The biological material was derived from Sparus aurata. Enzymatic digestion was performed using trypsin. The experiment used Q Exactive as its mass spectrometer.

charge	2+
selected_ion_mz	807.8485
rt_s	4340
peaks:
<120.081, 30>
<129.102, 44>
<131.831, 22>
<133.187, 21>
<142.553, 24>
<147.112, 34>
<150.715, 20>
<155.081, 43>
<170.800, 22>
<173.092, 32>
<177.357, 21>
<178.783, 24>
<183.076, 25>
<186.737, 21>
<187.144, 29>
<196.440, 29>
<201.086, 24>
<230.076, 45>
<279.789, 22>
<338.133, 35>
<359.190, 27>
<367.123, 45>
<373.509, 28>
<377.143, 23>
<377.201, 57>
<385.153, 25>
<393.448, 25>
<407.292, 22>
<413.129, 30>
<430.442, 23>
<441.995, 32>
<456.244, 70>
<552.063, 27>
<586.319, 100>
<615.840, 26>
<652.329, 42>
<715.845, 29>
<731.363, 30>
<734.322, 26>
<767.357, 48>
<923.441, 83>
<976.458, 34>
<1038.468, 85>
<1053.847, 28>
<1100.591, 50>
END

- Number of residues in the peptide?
  14 residues long.

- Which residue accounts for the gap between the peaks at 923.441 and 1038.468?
  Spacing 115.027 -> aspartate (D), residue mass 115.027.

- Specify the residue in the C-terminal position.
  Lysine (K).

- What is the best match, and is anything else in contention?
  EADNFDGVDFQTEK (confidence 99%)

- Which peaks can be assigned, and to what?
  147.11 -> y1; 377.20 -> y3; 652.33 -> y5; 767.36 -> y6; 923.44 -> y8; 1038.47 -> y9; 201.09 -> b2; 129.10 -> y1-H2O; 359.19 -> y3-H2O; 734.32 -> y13-H2O^2; 183.08 -> b2-H2O; 413.13 -> b4-NH3; 173.09 -> a2; 377.14 -> internal DNF; 120.08 -> immonium F

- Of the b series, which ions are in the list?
  b2.

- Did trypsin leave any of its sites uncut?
  No site was missed.